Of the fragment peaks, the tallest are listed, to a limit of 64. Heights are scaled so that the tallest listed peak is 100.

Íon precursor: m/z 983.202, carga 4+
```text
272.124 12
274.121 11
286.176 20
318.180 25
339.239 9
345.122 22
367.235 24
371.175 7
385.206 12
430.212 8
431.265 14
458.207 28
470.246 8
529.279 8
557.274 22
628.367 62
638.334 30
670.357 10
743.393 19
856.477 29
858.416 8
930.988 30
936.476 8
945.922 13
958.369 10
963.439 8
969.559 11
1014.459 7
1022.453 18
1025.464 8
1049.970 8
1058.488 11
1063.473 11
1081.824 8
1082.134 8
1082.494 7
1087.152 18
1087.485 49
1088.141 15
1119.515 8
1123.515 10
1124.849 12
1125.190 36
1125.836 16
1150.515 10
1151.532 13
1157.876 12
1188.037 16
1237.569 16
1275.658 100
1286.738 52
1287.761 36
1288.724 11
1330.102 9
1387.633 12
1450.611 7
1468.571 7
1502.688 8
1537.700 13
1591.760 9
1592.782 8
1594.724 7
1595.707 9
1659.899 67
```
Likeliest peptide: SPC[Carbamidomethyl]IVLADADLDNAVEFAHHGVFYHQGQC[Carbamidomethyl]C[Carbamidomethyl]IAASR isolated at M+1 - more likely than not; alternatively SPC[Carbamidomethyl]IVLADADLDN[Deamidated]AVEFAHHGVFYHQGQC[Carbamidomethyl]C[Carbamidomethyl]IAASR - less likely
The extra dalton could be deamidation or an isotope peak.
Protein: Aldehyde dehydrogenase 1A1 (ALDH1A1, P00352) | Residues: 274-308 | Precursor neutral mass: 3928.779 Da (M+1 peak)
Annotation for the leading candidate:
* 345.122 = b3
* 371.175 = PC[Carbamidomethyl]I internal
* 430.212 = a4
* 458.207 = b4
* 470.246 = PC[Carbamidomethyl]IV internal
* 529.279 = a5
* 557.274 = b5
* 670.357 = b6
* 945.922 = y16^2+
* 1014.459 = y17^2+
* 1022.453 = y9
* 1049.970 = y18^2+
* 1063.473 = y28^3+
* 1087.152 = y29^3+
* 1087.485 = y29^3+ M+1
* 1123.515 = y19^2+
* 1124.849 = y30^3+
* 1125.190 = y30^3+ M+1
* 1150.515 = y10
* 1157.876 = y31^3+
* 1188.037 = y20^2+
* 1237.569 = y21^2+
* 1330.102 = y23^2+
* 1387.633 = y24^2+
* 1450.611 = y12
* 1537.700 = b15-NH3
* 1594.724 = y28^2+

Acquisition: Sample origin: Homo sapiens. Conditions of this sample: run type: fraction series; strain: Hep3B; material: cells; health: hepatocellular carcinoma; method: Q Exactive, data-dependent LC-MS/MS; fraction: fraction 11. Fragmentation technique: HCD.